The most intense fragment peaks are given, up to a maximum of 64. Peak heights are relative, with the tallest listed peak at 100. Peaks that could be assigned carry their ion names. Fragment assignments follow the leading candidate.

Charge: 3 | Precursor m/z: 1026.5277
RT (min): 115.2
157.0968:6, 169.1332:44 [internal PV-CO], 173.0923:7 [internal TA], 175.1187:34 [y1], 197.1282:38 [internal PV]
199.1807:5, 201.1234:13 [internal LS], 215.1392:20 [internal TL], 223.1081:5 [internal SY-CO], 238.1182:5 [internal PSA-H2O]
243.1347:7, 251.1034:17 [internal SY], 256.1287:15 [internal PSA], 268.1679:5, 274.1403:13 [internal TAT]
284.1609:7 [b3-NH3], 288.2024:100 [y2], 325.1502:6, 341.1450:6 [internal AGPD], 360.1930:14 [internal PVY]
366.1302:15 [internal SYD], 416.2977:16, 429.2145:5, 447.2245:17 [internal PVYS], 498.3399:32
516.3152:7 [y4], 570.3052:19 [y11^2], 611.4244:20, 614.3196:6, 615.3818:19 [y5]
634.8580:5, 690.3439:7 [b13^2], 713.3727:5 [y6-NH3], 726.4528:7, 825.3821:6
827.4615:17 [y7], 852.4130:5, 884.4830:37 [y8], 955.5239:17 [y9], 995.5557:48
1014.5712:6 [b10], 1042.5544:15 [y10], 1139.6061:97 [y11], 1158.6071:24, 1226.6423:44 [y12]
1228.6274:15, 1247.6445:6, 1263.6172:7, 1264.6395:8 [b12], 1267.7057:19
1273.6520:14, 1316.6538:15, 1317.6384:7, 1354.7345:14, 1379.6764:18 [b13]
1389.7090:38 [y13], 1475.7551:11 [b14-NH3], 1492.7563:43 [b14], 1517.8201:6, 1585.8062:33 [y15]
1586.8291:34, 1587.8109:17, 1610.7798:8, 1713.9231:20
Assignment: KTATLSLNGQSYDLPVYSPSAGPDVIDIR - very high, 99%
Mods: none
Elemental formula: C136H217N35O46
Theoretical neutral mass: 3076.5717 Da
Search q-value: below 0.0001
Organism: Ruegeria pomeroyi
Stretches of unproven order: K1-Q10, S11-Y12, P15-V16, P23-D24, I26-D27

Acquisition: Species in the dataset: Alteromonas macleodii and Ruegeria pomeroyi DSS-3. The sample: strain: DSS-3; material: cells; medium: acetate. Digestion protease: trypsin. The mass spectrometer was Orbitrap Fusion.